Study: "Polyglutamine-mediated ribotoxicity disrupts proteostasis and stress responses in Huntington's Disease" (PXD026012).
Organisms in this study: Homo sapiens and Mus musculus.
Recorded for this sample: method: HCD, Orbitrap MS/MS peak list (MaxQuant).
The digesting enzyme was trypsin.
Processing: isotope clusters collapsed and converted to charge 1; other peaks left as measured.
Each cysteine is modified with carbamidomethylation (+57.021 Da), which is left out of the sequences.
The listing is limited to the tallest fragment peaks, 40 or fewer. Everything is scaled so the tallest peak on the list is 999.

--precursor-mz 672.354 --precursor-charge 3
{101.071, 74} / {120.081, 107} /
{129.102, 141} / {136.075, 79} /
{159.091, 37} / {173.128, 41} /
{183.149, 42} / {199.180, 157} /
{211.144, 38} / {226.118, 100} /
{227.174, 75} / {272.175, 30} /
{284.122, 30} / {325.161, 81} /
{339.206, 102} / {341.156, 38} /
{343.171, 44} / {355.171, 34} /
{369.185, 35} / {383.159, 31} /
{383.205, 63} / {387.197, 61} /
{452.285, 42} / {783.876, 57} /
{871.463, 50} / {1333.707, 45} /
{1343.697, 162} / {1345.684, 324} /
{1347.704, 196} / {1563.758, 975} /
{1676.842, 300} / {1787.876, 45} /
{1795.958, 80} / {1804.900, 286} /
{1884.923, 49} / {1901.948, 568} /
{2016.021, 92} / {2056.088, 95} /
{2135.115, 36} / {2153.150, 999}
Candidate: LPQLPITNFSRDWQSGR, probability 90%
Modified residues: none; Theoretical neutral mass: 2014.0385 Da; Bond coverage: 4 of 16; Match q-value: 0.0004; Measured neutral mass: 2014.040 Da; Stretches of unproven order: P5-R17
Fragment matches: [(1563.758, "y13"), (1676.842, "y14"), (1804.900, "y15"), (1901.948, "y16"), (211.144, "b2"), (452.285, "b4"), (1787.876, "y15-NH3"), (1884.923, "y16-NH3"), (183.149, "a2"), (226.118, "internal PQ"), (101.071, "imm. Q"), (120.081, "imm. F"), (159.091, "imm. W")]